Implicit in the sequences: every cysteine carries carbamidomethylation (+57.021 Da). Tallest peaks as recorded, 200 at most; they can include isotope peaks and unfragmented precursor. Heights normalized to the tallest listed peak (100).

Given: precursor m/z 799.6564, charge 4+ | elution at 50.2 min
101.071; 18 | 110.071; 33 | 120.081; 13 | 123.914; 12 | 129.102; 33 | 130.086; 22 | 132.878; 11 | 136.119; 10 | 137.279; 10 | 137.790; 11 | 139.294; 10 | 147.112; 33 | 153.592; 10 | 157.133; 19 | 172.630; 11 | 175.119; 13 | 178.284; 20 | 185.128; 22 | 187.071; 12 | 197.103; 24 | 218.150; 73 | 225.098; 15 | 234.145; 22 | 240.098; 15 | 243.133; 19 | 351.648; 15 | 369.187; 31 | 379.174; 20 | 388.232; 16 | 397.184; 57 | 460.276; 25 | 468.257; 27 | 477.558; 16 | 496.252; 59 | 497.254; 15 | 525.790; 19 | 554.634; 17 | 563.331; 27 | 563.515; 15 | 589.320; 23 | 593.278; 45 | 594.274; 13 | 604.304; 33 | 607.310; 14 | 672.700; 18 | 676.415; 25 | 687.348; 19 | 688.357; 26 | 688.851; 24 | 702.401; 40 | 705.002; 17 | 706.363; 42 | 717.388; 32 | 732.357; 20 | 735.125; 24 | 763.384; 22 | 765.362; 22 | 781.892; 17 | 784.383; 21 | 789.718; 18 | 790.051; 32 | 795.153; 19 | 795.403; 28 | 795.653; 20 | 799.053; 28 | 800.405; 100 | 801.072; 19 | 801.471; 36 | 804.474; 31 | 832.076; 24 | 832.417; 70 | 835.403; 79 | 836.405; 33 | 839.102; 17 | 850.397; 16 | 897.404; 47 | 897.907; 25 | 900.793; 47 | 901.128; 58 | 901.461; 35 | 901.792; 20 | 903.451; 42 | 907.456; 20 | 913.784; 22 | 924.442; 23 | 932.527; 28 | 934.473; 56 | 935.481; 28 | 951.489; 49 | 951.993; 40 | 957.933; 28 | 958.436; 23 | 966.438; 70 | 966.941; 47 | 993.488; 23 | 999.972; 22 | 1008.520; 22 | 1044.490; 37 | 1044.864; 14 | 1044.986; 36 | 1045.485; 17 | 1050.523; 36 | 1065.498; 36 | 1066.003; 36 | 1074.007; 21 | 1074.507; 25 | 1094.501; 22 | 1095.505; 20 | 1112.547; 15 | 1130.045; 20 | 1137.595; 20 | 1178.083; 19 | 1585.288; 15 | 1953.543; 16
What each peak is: 101.07 = Imm-Q; 110.07 = Imm-H; 129.10 = y1-H2O; 130.09 = y1-NH3; 147.11 = y1; 218.15 = y2; 369.19 = a4; 379.17 = b4-H2O; 397.18 = b4; 460.28 = y4; 468.26 = a5; 496.25 = b5; 497.25 = b5 M+1; 589.32 = y5; 688.36 = y12++; 702.40 = y6; 781.89 = y28++++; 795.15 = precursor-H2O++++; 795.40 = b8; 801.47 = y7; 832.08 = b23+++; 832.42 = b23+++ M+1; 900.79 = y24+++; 901.13 = y24+++ M+1; 901.46 = y24+++ M+2; 901.79 = y24+++ M+3; 907.46 = y16-NH3++; 924.44 = b9; 951.49 = y17++; 951.99 = y17++ M+1; 993.49 = b27+++; 1008.52 = y27+++; 1065.50 = b20++; 1066.00 = b20++ M+1
Sequence: ATSHVGEIEQELALARDGHDQHVLELEAK, 99%
Theoretical neutral mass: 3194.5956 Da; Error: +0.3 ppm; Intensity explained: 37%; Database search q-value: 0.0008; Protein match: CAP-Gly domain-containing linker protein 1 (CLIP1, P30622); Residues the ladder does not order: S3-H4, G6-I8, Q10-L12, A13-D17, G18-D20, Q21-H22, L26-E27

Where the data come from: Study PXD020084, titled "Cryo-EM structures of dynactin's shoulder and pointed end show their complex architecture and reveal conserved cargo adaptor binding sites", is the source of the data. Species: Homo sapiens. Purified dynactin crosslinked with BS3, acetone precipitated, reduced, alkylated, Lys-C/trypsin digested; crosslinks enriched by SCX or peptide SEC fractionation; nanoLC on 50 cm EASY-Spray column, Orbitrap Fusion Lumos data-dependent acquisition. Conditions of this sample: run type: fraction series; material: purified dynactin complex from brain; treatment: BS3 crosslinking; dose: 1.5 mM BS3; time: 2 hours crosslinking at 4 °C; extract: strong cation exchange crosslink enrichment; fraction: SCX fractions 24-27. Protein cleavage by trypsin. Instrument: Orbitrap Fusion Lumos.